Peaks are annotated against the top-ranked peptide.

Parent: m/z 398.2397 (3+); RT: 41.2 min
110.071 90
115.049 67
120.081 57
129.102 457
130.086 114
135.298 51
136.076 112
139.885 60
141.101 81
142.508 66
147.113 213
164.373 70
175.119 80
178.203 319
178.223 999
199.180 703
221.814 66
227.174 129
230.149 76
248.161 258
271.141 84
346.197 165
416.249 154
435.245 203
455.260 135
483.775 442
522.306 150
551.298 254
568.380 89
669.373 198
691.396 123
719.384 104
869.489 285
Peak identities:
199.180 → a2
129.102 → y1-H2O
483.775 → y8²⁺
869.489 → y7
248.161 → y2
147.113 → y1
435.245 → y7²⁺
416.249 → y4
227.174 → b2
130.086 → y1-NH3
719.384 → internal PPK[GG]NPA
230.149 → y2-H2O
Likeliest peptide: LLPPK[GG]NPATK
Reliability: firm, 99%
Elemental formula: C54H93N15O15 | Explained intensity: 49% | Bonds covered: 5 of 9 | Organism: Homo sapiens | Order not shown by the fragments: P4-N6, P7-A8

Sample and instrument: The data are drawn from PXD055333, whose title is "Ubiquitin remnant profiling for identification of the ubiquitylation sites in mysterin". The sample analysed here came from Homo sapiens. Sample details: strain: HEK293T; material: cells; genotype: mysterin RING finger mutant (H4014N) overexpression; extract: K-ε-GG ubiquitin remnant peptide enrichment. The proteins had been digested by trypsin. Instrument = Orbitrap Fusion Lumos; fragmentation = HCD.